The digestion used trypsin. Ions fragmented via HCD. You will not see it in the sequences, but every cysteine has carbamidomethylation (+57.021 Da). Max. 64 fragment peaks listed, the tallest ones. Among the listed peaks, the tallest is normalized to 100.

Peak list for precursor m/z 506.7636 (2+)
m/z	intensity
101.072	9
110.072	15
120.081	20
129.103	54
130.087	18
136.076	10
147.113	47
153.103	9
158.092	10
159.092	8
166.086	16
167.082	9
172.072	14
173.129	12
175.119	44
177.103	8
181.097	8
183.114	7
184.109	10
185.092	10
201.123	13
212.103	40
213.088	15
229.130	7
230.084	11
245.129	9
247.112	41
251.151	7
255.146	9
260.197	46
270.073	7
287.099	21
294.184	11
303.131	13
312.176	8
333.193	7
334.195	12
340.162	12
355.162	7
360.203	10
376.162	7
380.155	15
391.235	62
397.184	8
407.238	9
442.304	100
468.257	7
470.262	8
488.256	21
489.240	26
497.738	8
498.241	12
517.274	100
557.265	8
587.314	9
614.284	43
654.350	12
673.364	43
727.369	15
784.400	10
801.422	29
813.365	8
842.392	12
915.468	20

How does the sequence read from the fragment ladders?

The precursor is at m/z 506.7636, its charge is 2+, and its neutral mass is 1011.513 Da.

y series (read from the C-terminus; start 19.018, water plus a proton):
y1 175.119: +156.101 = R
y3 333.193: +158.074 = a mass that would fit A + S, or G + T
y5 517.274: +184.081 = a mass that would fit P + S
y 673.364: +156.090 = a mass that would fit R, or G + V
y 801.422: +128.058 = Q
y 915.468: +114.046 = N
Final y -> MH+: 97.05 = P

For the b series, read from the N-terminus and start from a proton (1.007):
b2 212.103: +211.096 = a mass that would fit N + P
b3 340.162: +128.059 = Q
b4 397.184: +57.022 = G

Joining the ladders at b 397.184 and y 517.274: 99.07 = V

These singly charged ions give only part of the sequence: PNQGV(184.081 Da)(158.074 Da)R.

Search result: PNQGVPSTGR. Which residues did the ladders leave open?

Gap 184.081 -> PS (184.085)
Gap 158.074 -> TG (158.069)
The whole peptide comes to 1011.510 Da, against 1011.513 measured.

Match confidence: 99%
Fragment ions:
* 101.072 = immonium Q
* 158.092 = y1-NH3
* 175.119 = y1
* 184.109 = a2
* 212.103 = b2
* 333.193 = y3
* 340.162 = b3
* 380.155 = b4-NH3
* 397.184 = b4
* 517.274 = y5
* 673.364 = y7
* 784.400 = y8-NH3
* 801.422 = y8
* 915.468 = y9